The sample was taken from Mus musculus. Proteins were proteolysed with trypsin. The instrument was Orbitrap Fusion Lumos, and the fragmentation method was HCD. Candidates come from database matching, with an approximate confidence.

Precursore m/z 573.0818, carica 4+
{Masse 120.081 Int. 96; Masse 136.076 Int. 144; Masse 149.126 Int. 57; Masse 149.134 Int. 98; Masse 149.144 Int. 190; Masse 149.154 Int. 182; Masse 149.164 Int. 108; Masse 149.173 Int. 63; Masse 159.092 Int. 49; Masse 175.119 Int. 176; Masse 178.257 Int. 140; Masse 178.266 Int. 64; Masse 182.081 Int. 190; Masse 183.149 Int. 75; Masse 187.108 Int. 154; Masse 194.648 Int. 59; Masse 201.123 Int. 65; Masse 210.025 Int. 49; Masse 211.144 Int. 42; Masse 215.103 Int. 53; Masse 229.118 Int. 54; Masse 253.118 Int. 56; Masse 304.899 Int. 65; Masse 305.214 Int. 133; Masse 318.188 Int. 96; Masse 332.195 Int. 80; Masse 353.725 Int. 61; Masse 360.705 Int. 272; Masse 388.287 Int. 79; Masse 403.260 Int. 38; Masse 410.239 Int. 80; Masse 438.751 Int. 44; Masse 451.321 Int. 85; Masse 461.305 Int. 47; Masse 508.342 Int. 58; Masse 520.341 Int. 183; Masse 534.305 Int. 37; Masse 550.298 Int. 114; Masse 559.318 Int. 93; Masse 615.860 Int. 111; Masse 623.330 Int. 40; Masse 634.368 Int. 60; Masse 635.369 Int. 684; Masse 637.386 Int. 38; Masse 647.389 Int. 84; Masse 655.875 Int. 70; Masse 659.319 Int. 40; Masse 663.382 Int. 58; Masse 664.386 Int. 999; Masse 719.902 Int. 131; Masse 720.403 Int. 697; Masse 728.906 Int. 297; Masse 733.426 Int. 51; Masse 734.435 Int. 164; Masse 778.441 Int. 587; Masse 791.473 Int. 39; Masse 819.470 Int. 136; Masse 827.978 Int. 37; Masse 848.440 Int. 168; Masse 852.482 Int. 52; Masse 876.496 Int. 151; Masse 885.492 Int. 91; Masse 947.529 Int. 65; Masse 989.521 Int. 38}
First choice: SK[TMTpro]DVVEPLLRPQWYVR - 99%
Modified residues: a TMTpro tag on K2 | Calculated monoisotopic mass: 2288.2966 Da | Precursor mass error: +0.7 ppm | Matched intensity: 54% | Bond coverage: 10 of 15 | Source protein: Valine--tRNA ligase (Vars1, Q9Z1Q9) | Residues: 665-680 | Stretches of unproven order: S1-K2, L9-R10, P11-Q12, W13-V15
Ions assigned: y(1) (175.12); y(4) (623.33); y(6) (848.44); y(8)^2 (559.32); y(9)^2 (615.86); y(10)^2 (664.39); y(11)^2 (728.91); y(12)^2 (778.44); y(13)^2 (827.98); y(14)^2 (885.49); b(2) (520.34); b(3) (635.37); b(3)^2 (318.19); b(4) (734.44); y(10)-NH3^2 (655.88); y(11)-H2O^2 (719.90); internal PL-CO (183.15); internal DV-CO (187.11); internal VE-CO (201.12); internal PL (211.14); internal DV (215.10); internal VE (229.12); imm Y (136.08); imm W (159.09); intact tag (305.21)